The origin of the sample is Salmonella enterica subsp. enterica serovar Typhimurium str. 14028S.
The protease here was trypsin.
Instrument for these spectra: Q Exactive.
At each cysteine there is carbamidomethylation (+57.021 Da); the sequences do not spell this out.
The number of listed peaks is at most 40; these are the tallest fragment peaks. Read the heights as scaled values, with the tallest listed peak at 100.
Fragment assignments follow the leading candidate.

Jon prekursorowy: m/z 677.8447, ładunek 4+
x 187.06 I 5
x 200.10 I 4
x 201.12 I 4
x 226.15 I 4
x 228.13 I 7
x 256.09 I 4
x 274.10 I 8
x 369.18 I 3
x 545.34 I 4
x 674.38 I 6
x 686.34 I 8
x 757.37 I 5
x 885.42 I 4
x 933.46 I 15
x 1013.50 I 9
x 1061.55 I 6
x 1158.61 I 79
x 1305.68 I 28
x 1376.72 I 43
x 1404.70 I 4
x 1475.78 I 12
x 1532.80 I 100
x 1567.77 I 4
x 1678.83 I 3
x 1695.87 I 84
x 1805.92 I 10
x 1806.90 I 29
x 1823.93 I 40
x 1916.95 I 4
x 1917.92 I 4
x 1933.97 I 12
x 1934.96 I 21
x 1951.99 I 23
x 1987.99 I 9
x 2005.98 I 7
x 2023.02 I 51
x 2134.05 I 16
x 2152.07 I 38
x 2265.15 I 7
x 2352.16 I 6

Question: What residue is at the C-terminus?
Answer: Lysine (K)

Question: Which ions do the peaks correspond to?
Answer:
545.34	y4
674.38	y5 +E
933.46	y8 +GSD
1158.61	y10 +PK
1305.68	y11 +F
1376.72	y12 +A
1475.78	y13 +V
1532.80	y14 +G
1695.87	y15 +Y
1823.93	y16 +Q
1951.99	y17 +Q
2023.02	y18 +A
2152.07	y19 +E
2265.15	y20 +L
2352.16	y21 +S
228.13	b3 +AVG
686.34	b7
757.37	b8 +A
885.42	b9 +Q
1013.50	b10 +Q
1805.92	y16-H2O
1806.90	y16-NH3
1933.97	y17-H2O
1934.96	y17-NH3
2005.98	y18-NH3
2134.05	y19-H2O
200.10	internal AQ
201.12	internal SL
226.15	internal PK
256.09	internal GES-H2O
274.10	internal GES

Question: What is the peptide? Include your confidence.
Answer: AVGESLEAQQYGVAFPKGSDELREK
P(correct): 0.99

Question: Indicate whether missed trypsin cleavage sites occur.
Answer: 2 left uncut: after K17 and R23.